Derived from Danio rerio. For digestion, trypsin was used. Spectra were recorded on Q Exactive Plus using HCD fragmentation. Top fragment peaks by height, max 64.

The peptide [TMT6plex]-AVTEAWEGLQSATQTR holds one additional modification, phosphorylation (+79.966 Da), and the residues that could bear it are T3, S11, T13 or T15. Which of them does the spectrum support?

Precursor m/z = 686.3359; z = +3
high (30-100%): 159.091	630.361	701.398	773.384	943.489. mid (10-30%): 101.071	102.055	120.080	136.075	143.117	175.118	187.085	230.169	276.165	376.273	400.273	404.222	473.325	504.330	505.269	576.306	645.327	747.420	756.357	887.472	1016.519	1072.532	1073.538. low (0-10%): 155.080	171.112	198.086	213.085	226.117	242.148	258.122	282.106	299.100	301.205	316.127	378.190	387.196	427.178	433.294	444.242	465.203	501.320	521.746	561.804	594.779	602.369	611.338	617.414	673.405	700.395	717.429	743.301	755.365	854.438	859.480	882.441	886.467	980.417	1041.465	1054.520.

y4 at 505.269 and y5 at 576.306 can be explained by S11 but not by T13. Checked against y2 at 276.165, y4 at 505.269 and y5 at 576.306: S11 fits, no fit for T15. It is S11, and not T3, that fits b4 at 630.361, b5 at 701.398 and b7 at 1016.519. The site is S11: [TMT6plex]-AVTEAWEGLQS[Phospho]ATQTR.

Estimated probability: 0.99
Fragment annotation: Imm-Q = 101.071, Imm-E = 102.055, GL-28 internal = 143.117, Imm-W = 159.091, GL internal = 171.112, y1 = 175.118, tag ion = 230.169, LQ internal = 242.148, AW internal = 258.122, y2 = 276.165, b1 = 301.205, WE internal = 316.127, y3-17 = 387.196, b2 = 400.273, y3 = 404.222, y7-18(2+) = 427.178, a3 = 473.325, b3 = 501.320, y4 = 505.269, y5 = 576.306, a4 = 602.369, b4 = 630.361, y6-98 = 645.327, a5 = 673.405, b5 = 701.398, y6 = 743.301, y7-98 = 773.384, a6 = 859.480, y8-98 = 886.467, b6 = 887.472, y9-98 = 943.489, b7 = 1016.519, y9 = 1041.465, y10-98 = 1072.532, b8 = 1073.538